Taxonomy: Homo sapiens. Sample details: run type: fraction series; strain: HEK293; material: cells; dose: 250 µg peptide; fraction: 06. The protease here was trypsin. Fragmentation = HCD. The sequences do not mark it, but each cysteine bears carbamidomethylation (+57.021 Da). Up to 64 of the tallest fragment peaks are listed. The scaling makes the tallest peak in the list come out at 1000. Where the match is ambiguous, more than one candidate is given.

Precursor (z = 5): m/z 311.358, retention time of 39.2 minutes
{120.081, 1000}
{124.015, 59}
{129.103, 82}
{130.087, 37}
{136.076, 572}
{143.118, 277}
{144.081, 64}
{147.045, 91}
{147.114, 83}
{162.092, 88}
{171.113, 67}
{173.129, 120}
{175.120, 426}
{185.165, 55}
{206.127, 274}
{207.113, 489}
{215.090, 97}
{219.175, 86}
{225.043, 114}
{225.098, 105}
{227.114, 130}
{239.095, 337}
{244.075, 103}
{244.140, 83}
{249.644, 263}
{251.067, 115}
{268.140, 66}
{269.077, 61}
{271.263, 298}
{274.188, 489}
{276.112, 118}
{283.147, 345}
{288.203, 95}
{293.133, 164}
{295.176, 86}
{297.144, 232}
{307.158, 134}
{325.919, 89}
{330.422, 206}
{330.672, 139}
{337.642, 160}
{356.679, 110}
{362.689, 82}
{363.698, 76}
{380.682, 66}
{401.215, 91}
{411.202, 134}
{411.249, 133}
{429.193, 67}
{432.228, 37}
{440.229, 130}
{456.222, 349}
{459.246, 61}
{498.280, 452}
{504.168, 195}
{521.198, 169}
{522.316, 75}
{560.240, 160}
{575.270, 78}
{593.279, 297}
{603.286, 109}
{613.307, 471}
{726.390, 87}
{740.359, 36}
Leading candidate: SFSRPDHLN(+0.98)SHVR [99%]
Mods: deamidation on N9
Calculated monoisotopic mass: 1551.7542 Da
Intensity explained: 42%
Bond coverage: 8 of 12
Organism: Homo sapiens
Order taken from the database: S1-F2, S3-D6
Fragment assignments: F immonium at 120.081, y1 at 175.120, y3++ at 206.127, a2 at 207.113, y4++ at 249.644, y2 at 274.188, y5++ at 307.158, y6++ at 363.698, y3 at 411.249, y7++ at 432.228, y11+++ at 440.229, internal-SRPD at 456.222, y4 at 498.280, y5 at 613.307, y6 at 726.390